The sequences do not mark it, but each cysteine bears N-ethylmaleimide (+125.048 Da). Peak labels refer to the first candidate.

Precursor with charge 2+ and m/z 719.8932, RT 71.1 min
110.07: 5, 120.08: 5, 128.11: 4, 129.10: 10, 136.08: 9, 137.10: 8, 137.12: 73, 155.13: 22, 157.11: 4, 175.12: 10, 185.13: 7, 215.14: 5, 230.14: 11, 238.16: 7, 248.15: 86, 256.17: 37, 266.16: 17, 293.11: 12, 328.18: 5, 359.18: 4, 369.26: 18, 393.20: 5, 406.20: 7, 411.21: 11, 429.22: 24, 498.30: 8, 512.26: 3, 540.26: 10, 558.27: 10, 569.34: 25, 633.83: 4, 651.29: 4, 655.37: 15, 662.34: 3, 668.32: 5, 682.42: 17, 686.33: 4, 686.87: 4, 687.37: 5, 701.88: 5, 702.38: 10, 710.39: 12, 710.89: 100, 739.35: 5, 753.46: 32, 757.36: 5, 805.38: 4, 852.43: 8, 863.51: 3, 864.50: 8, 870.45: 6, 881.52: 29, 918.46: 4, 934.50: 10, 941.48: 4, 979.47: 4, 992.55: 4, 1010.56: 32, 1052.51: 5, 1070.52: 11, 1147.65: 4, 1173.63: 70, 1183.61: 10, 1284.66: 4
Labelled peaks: 155.13 is y1, 256.17 is y2, 369.26 is y3, 498.30 is y4, 569.34 is y5, 682.42 is y6, 753.46 is y7, 881.52 is y8, 1010.56 is y9, 1173.63 is y10, 655.37 is y11 2+, 266.16 is b2, 429.22 is b3, 558.27 is b4, 686.33 is b5, 757.36 is b6, 870.45 is b7, 941.48 is b8, 1070.52 is b9, 1183.61 is b10, 1284.66 is b11, 137.12 is y1-H2O, 863.51 is y8-H2O, 864.50 is y8-NH3, 992.55 is y9-H2O, 248.15 is b2-H2O, 411.21 is b3-H2O, 540.26 is b4-H2O, 668.32 is b5-H2O, 739.35 is b6-H2O, 852.43 is b7-H2O, 1052.51 is b9-H2O, 633.83 is b11-H2O 2+, 238.16 is a2, 710.89 is precursor-H2O 2+, 185.13 is int(AI), 215.14 is int(IT), 293.11 is int(YE), 136.08 is immonium Y
Putative peptide: EK[Label:13C(6)15N(2)]YEQAIAEITK[Label:13C(6)15N(2)], probability 99%
Mods: a heavy SILAC label on K2 and a heavy SILAC label on K12
Elemental formula: C51[13C]12H103N11[15N]4O22
Precursor error: +2.2 ppm
Share of listed intensity explained: 83%
Taxon: Drosophila melanogaster

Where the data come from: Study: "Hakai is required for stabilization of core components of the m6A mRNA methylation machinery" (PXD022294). Sampled organism(s): Drosophila melanogaster. Sample details: strain: S2R+; material: cells; silac mix: Hakai knockdown (heavy) vs lacZ control knockdown (light), forward. Cleavage enzyme: trypsin. The peptide ions were fragmented by HCD; the mass spectrometer was Q Exactive Plus.